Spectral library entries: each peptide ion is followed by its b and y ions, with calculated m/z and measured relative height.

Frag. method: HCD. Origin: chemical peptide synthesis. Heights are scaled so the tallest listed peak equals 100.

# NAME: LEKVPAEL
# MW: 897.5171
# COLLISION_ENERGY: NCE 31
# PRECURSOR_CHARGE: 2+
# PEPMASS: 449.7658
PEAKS
132.102 / 100.0% y1+
243.134 / 92.0% b2+
261.145 / 8.0% y2+
284.179 / 6.0% b5++
319.697 / 2.0% b6++
332.182 / 3.0% y3+
371.229 / 15.0% b3+
384.219 / 7.0% b7++
429.234 / 84.0% y4+
470.297 / 60.0% b4+
528.303 / 8.0% y5+
567.350 / 2.0% b5+
638.387 / 20.0% b6+
656.398 / 28.0% y6+
767.430 / 36.0% b7+
785.440 / 21.0% y7+

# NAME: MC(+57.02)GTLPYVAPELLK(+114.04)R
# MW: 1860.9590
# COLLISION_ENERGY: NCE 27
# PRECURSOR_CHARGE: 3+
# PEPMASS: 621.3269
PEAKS
175.119 / 5.0% y1+
292.078 / 6.0% b2+
417.257 / 6.0% y2+
435.264 / 85.0% y6++
470.782 / 13.0% y7++
530.341 / 11.0% y3+
563.232 / 12.0% b5+
643.425 / 12.0% y4+
650.375 / 8.0% y10++
660.284 / 9.0% b6+
772.468 / 17.0% y5+
823.348 / 44.0% b7+
869.520 / 100.0% y6+
922.416 / 9.0% b8+
940.557 / 23.0% y7+
993.453 / 8.0% b9+
1039.626 / 8.0% y8+

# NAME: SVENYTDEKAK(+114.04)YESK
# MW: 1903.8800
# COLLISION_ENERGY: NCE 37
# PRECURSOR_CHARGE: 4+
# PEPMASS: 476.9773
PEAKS
147.113 / 70.0% y1+
187.108 / 90.0% b2+
234.145 / 100.0% y2+
316.150 / 20.0% b3+
363.187 / 21.0% y3+
430.193 / 26.0% b4+
484.264 / 28.0% y7++
526.251 / 59.0% y4+
548.785 / 12.0% y8++
593.257 / 16.0% b5+
606.299 / 43.0% y9++
656.823 / 17.0% y10++
768.389 / 43.0% y5+
839.426 / 80.0% y6+
967.521 / 17.0% y7+
1096.563 / 11.0% y8+

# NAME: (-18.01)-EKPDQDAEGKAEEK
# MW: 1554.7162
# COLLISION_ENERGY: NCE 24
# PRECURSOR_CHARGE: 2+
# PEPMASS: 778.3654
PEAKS
147.113 / 5.0% y1+
240.134 / 13.0% b2+
276.155 / 22.0% y2+
405.198 / 5.0% y3+
452.214 / 30.0% b4+
476.235 / 14.0% y4+
552.762 / 3.0% y10++
580.273 / 5.0% b5+
604.330 / 3.0% y5+
640.791 / 2.0% b12++
658.802 / 100.0% y12++
661.352 / 17.0% y6+
695.299 / 21.0% b6+
705.313 / 16.0% b13++
766.337 / 5.0% b7+
790.394 / 6.0% y7+
861.431 / 22.0% y8+
895.379 / 11.0% b8+
976.458 / 12.0% y9+
1080.496 / 7.0% b10+
1104.517 / 22.0% y10+
1151.533 / 5.0% b11+
1280.575 / 18.0% b12+
1316.596 / 10.0% y12+
1409.618 / 4.0% b13+

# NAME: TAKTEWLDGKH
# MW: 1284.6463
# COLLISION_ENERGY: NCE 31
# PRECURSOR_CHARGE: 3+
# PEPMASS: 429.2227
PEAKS
156.077 / 100.0% y1+
171.100 / 3.0% y3++
173.092 / 6.0% b2+
228.614 / 3.0% y4++
284.172 / 2.0% y2+
285.156 / 3.0% y5++
301.187 / 2.0% b3+
341.193 / 13.0% y3+
359.182 / 4.0% b6++
378.195 / 1.0% y6++
402.235 / 3.0% b4+
456.220 / 35.0% y4+
493.241 / 3.0% y8++
531.277 / 10.0% b5+
557.288 / 6.0% y9++
569.304 / 12.0% y5+
592.807 / 3.0% y10++
717.357 / 11.0% b6+
755.383 / 4.0% y6+
884.426 / 1.0% y7+
985.474 / 2.0% y8+